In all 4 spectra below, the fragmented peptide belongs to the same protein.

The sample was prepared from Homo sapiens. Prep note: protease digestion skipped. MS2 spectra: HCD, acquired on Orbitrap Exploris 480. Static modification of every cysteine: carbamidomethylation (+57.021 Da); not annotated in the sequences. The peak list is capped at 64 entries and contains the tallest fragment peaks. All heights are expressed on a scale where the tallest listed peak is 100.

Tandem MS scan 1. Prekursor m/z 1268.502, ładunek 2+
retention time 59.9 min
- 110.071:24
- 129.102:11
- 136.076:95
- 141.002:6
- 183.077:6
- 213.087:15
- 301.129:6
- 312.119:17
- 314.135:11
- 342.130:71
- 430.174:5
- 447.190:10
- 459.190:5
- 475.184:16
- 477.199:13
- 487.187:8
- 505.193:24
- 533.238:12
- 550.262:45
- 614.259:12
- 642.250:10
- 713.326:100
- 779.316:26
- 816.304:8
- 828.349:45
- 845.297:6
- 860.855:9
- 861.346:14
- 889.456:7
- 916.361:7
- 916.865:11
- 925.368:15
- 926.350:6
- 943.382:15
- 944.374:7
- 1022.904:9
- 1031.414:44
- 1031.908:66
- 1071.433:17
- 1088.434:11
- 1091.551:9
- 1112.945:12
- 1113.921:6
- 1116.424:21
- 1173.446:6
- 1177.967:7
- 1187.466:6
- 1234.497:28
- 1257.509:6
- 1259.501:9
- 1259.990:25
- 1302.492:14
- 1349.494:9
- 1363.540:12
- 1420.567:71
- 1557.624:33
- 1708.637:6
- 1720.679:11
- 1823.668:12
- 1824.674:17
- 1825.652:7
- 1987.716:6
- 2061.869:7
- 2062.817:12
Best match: (-17.03)-QAEYPDEYHGEYQDDYPRDY
Confidence: 0.99
Fragment ions:
- 110.071: H immonium
- 136.076: Y immonium
- 183.077: b2
- 213.087: PD internal
- 301.129: YH internal
- 312.119: b3
- 342.130: PDE internal
- 430.174: EYH internal
- 447.190: a4
- 475.184: b4
- 505.193: EYPD internal
- 533.238: y4-17
- 550.262: y4
- 642.250: PDEYH internal
- 713.326: y5
- 779.316: y12^2
- 816.304: b7
- 828.349: y6
- 860.855: y13^2
- 916.361: y14-18^2
- 916.865: y14-17^2
- 925.368: y14^2
- 926.350: y7-17
- 943.382: y7
- 1022.904: y16-17^2
- 1031.414: y16^2
- 1031.908: y16^2 isotope
- 1071.433: y8
- 1088.434: a9
- 1112.945: y17^2
- 1116.424: b9
- 1173.446: b10
- 1177.967: b19^2
- 1234.497: y9
- 1259.501: precursor-18^2
- 1259.990: precursor-17^2
- 1302.492: b11
- 1363.540: y10
- 1420.567: y11
- 1557.624: y12
- 1708.637: b14
- 1720.679: y13
- 1823.668: b15
- 1824.674: b15 isotope

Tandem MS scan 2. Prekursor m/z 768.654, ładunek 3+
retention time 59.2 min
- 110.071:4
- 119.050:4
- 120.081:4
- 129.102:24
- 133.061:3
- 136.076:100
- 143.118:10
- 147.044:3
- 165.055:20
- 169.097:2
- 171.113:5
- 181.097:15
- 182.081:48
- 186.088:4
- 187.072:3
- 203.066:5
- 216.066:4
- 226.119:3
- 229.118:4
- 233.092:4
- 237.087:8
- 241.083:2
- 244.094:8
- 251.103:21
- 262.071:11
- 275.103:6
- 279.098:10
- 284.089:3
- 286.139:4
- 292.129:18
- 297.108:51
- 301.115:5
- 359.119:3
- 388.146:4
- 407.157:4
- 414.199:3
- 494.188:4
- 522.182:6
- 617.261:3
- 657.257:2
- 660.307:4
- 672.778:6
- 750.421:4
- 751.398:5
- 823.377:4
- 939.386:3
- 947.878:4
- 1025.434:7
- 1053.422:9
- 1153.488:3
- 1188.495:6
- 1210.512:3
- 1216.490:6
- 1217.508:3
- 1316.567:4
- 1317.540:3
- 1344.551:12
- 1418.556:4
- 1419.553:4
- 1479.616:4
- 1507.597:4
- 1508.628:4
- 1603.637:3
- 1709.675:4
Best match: YQDDYPRDYQYSDQGIDY
Confidence: 0.99
Fragment ions:
- 136.076: Y immonium
- 143.118: GI-28 internal
- 171.113: GI internal
- 182.081: y1
- 186.088: QG internal
- 203.066: SD internal
- 229.118: ID internal
- 233.092: YS-18 internal
- 244.094: QD internal
- 251.103: YS internal
- 275.103: b2-17
- 279.098: y2-18
- 286.139: GID internal
- 292.129: b2
- 297.108: y2
- 301.115: DQG internal
- 359.119: QDD internal
- 388.146: SDQG internal
- 407.157: b3
- 414.199: DQGI internal
- 494.188: a4
- 522.182: b4
- 660.307: PRDYQ internal
- 672.778: b10^2
- 823.377: PRDYQY internal
- 947.878: b15^2
- 1025.434: a8
- 1053.422: b8
- 1188.495: a9
- 1216.490: b9
- 1344.551: b10
- 1709.675: b13

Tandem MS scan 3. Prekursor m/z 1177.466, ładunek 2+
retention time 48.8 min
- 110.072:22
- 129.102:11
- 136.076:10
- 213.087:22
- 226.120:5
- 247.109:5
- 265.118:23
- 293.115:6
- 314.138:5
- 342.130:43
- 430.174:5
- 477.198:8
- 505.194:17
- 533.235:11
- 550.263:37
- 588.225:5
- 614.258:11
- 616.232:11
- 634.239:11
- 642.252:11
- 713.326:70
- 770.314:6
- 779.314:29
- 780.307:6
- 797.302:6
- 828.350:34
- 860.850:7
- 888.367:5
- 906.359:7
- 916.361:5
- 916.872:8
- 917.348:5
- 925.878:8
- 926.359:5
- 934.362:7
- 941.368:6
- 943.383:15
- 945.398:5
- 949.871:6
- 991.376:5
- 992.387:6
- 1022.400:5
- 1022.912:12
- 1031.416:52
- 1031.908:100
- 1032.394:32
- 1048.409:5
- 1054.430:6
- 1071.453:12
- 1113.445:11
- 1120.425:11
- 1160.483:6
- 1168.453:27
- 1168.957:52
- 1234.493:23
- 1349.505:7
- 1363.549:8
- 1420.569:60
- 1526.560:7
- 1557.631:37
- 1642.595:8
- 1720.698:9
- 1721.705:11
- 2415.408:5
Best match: EYPDEYHGEYQDDYPRDY
Confidence: 0.99
Fragment ions:
- 110.072: H immonium
- 136.076: Y immonium
- 213.087: PD internal
- 265.118: a2
- 293.115: b2
- 342.130: PDE internal
- 430.174: EYH internal
- 477.198: a4
- 505.194: b4
- 533.235: y4-17
- 550.263: y4
- 616.232: b5-18
- 634.239: b5
- 642.252: b10^2
- 713.326: y5
- 770.314: y12-18^2
- 779.314: y12^2
- 797.302: b6
- 828.350: y6
- 860.850: y13^2
- 916.361: b7-18
- 916.872: y14-17^2
- 926.359: y7-17
- 934.362: b7
- 943.383: y7
- 991.376: b8
- 992.387: b8 isotope
- 1022.400: y16-18^2
- 1022.912: y16-17^2
- 1031.416: y16^2
- 1031.908: y16^2 isotope
- 1054.430: y8-17
- 1071.453: y8
- 1120.425: b9
- 1168.453: precursor-18^2
- 1168.957: precursor-17^2
- 1234.493: y9
- 1363.549: y10
- 1420.569: y11
- 1526.560: b12
- 1557.631: y12
- 1720.698: y13
- 1721.705: y13 isotope

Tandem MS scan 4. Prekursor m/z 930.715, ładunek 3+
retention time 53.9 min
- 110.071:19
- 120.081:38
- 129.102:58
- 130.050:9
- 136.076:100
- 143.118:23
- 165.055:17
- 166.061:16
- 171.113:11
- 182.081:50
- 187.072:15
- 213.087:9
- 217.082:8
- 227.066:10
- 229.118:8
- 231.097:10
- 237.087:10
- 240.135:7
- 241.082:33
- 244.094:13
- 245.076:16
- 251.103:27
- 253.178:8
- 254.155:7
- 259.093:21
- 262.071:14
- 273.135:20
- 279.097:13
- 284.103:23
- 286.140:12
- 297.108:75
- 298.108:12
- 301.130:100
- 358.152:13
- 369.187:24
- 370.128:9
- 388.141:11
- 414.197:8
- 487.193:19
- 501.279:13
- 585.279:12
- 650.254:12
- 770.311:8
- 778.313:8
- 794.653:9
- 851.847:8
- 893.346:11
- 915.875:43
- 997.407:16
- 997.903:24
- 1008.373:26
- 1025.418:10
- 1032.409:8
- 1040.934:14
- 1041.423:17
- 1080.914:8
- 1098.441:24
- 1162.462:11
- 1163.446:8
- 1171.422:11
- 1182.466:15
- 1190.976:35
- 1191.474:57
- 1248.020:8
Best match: YHGEYQDDYPRDYQYSDQGIDY
Confidence: 0.99
Fragment ions:
- 110.071: H immonium
- 136.076: Y immonium
- 143.118: GI-28 internal
- 171.113: GI internal
- 182.081: y1
- 187.072: GE internal
- 229.118: ID internal
- 244.094: QD internal
- 251.103: YS internal
- 273.135: a2
- 279.097: y2-18
- 286.140: GID internal
- 297.108: y2
- 301.130: b2
- 358.152: b3
- 369.187: PRD internal
- 414.197: DQGI internal
- 487.193: b4
- 650.254: b5
- 770.311: b12^2
- 778.313: b6
- 851.847: b13^2
- 893.346: b7
- 915.875: b14^2
- 997.407: b15^2
- 997.903: y16-18^2
- 1008.373: b8
- 1032.409: b16-17^2
- 1040.934: b16^2
- 1098.441: b17^2
- 1162.462: b18^2
- 1171.422: b9
- 1182.466: b19-17^2
- 1190.976: b19^2
- 1191.474: b19^2 isotope

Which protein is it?
Calponin-3 (CNN3, Q15417).

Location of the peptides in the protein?
QAEYPDEYHGEYQDDYPRDY (301-320), EYPDEYHGEYQDDYPRDY (303-320), YHGEYQDDYPRDYQYSDQGIDY (308-329), YQDDYPRDYQYSDQGIDY (312-329).

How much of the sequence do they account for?
The sequence coverage is 29 of 329 residues, equal to 9%.